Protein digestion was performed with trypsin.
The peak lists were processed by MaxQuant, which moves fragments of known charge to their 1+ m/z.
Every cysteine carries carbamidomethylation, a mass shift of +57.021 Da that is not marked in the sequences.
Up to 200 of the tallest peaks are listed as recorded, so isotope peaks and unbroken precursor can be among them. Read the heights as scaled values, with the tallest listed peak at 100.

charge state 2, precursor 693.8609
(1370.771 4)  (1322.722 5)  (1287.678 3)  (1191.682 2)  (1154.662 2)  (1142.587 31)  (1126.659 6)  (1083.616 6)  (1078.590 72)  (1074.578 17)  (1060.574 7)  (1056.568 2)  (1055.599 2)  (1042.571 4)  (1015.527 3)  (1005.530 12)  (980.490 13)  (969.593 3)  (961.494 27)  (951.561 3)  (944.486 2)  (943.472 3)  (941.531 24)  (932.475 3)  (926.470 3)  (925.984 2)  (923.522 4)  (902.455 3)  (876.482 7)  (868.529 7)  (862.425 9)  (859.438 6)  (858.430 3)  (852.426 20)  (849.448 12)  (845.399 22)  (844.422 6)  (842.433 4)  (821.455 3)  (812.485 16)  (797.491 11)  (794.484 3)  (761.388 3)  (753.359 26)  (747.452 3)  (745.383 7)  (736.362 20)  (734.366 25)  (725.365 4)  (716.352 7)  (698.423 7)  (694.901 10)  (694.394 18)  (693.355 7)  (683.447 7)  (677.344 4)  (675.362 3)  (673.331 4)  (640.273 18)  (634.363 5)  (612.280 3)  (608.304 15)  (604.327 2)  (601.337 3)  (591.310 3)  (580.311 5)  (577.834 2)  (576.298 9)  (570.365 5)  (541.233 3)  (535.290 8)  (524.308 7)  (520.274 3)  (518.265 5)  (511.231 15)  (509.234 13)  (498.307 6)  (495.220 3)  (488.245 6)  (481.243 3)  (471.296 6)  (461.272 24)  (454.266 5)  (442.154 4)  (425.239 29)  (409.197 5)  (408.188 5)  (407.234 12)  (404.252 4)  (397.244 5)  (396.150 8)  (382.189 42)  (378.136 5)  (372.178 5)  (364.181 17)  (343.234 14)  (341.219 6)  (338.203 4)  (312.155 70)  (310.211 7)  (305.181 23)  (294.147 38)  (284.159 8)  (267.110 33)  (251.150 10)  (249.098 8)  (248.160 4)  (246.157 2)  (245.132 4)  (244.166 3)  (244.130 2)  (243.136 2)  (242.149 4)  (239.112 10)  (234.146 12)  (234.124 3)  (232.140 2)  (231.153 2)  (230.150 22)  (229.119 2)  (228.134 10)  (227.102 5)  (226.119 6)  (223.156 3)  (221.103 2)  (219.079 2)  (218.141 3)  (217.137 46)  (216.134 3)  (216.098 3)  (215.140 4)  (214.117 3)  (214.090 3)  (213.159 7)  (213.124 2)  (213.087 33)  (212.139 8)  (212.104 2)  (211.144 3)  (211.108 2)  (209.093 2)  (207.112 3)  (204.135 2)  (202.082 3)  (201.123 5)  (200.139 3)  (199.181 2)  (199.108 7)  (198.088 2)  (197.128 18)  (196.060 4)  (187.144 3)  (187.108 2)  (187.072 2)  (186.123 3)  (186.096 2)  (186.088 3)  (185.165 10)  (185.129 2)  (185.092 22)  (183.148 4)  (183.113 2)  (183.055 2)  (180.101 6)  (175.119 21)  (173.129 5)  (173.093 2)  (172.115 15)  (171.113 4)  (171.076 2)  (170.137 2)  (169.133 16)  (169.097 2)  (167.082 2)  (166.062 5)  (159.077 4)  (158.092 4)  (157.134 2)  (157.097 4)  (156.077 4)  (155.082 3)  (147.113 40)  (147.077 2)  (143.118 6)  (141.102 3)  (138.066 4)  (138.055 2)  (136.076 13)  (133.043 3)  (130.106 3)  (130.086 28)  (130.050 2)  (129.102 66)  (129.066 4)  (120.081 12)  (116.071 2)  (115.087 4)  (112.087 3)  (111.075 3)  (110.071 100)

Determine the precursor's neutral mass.
1385.707 Da, which is the difference m/z − 1.00728 multiplied by 2.

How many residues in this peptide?
Residue count: 11.

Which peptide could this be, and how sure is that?
- MIHEELVQLM[Oxidation]K, high

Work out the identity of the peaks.
147.113 y1, 294.147 y2, 407.234 y3, 535.290 y4, 634.363 y5, 747.452 y6, 876.482 y7, 1005.530 y8, 1142.587 y9, 245.132 b2, 382.189 b3, 511.231 b4, 640.273 b5, 753.359 b6, 852.426 b7, 980.490 b8, 129.102 y1-H2O, 130.086 y1-NH3, 230.150 y2-CH4SO, 343.234 y3-CH4SO, 518.265 y4-NH3, 683.447 y6-CH4SO, 812.485 y7-CH4SO, 941.531 y8-CH4SO, 1078.590 y9-CH4SO, 364.181 b3-H2O, 217.137 a2, 612.280 a5, 725.365 a6, 341.219 LVQ internal, 372.178 EEL internal, 396.150 HEE internal, 509.234 IHEE internal, 110.071 immonium H, 111.075 immonium H isotope, 130.106 y1-H2O isotope, 218.141 a2 isotope, 231.153 y2-CH4SO isotope

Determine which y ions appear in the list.
y1, y2, y3, y4, y5, y6, y7, y8 and y9.